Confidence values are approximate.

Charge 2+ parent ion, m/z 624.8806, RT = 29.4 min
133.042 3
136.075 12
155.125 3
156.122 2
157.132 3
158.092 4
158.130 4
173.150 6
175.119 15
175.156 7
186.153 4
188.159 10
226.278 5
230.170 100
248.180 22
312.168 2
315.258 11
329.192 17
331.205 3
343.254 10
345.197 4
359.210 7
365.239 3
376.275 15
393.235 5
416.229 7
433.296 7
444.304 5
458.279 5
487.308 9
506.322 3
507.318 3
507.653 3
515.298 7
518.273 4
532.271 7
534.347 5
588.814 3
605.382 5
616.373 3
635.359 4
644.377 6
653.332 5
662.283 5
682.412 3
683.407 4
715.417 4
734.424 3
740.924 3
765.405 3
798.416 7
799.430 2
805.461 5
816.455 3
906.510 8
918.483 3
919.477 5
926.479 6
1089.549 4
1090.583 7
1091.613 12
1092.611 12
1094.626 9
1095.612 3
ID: [+229.1629]-LTAEATGK[+229.1629]
P(correct): 65%
Alternatives: [+229.1629]-ITAEATGK[+229.1629] 35%
The I/L forms fit the peaks equally well.
Matched peaks for the first candidate: {"whole tag": 230.170, "y1": 376.275, "a1": 315.258, "b1": 343.254, "y7": 906.510, "y2": 433.296, "b4": 644.377, "y4": 605.382, "y6": 805.461, "y3": 534.347, "b2": 444.304, "b5": 715.417, "y5": 734.424, "precursor-NH3++": 616.373, "b6": 816.455}

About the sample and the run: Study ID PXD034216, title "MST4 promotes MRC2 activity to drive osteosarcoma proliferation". Sample organism: Homo sapiens. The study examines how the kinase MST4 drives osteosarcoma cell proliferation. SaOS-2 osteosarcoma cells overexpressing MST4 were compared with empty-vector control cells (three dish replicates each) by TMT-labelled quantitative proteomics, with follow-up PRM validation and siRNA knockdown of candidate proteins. Conditions of this sample: strain: SaOS-2; material: osteosarcoma cells; tmt mix: MST4 overexpression and empty vector control, three replicates each. Digestion of the proteins employed trypsin. Instrument and fragmentation method: Orbitrap Fusion, HCD.